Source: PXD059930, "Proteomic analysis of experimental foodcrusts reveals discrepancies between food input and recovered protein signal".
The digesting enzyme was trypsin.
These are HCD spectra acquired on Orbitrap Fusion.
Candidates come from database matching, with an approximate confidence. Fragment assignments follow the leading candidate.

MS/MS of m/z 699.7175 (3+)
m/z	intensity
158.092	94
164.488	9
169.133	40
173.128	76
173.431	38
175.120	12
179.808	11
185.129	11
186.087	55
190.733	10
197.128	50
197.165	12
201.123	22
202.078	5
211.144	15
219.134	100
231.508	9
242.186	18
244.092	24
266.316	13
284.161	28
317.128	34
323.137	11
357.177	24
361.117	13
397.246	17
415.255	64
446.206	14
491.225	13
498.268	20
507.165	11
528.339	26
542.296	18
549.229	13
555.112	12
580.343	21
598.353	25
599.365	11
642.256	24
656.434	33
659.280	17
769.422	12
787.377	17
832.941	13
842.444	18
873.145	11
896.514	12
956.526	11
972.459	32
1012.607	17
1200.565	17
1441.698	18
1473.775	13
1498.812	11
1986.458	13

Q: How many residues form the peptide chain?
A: Residue count: 19.

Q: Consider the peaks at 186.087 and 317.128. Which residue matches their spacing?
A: The spacing comes out at 131.041. That corresponds to methionine (M), residue mass 131.040.

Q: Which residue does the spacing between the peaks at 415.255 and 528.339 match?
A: Observed difference: 113.084. Matching residue: leucine or isoleucine (L/I). Residue mass: 113.084.

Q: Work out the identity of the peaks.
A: 219.13: y2; 415.26: y4; 528.34: y5; 656.43: y6; 1012.61: y9; 956.53: y17++; 186.09: b2; 317.13: b3; 659.28: b6; 787.38: b7; 972.46: b9; 1200.57: b11; 1441.70: b13; 201.12: y2-H2O; 397.25: y4-H2O; 642.26: b6-NH3; 832.94: b15-H2O++; 158.09: a2; 169.13: int. PV-CO; 185.13: int. AI; 197.13: int. PV; 211.14: int. LP; 242.19: int. IK; 244.09: int. DQ; 284.16: int. PVS; 357.18: int. IDQ; 361.12: int. MDN

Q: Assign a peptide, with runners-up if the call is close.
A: NAMDNIKNAIDQLKLPVSI [0.99]

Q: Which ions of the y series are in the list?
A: y2, y4, y5, y6, y9 and y17.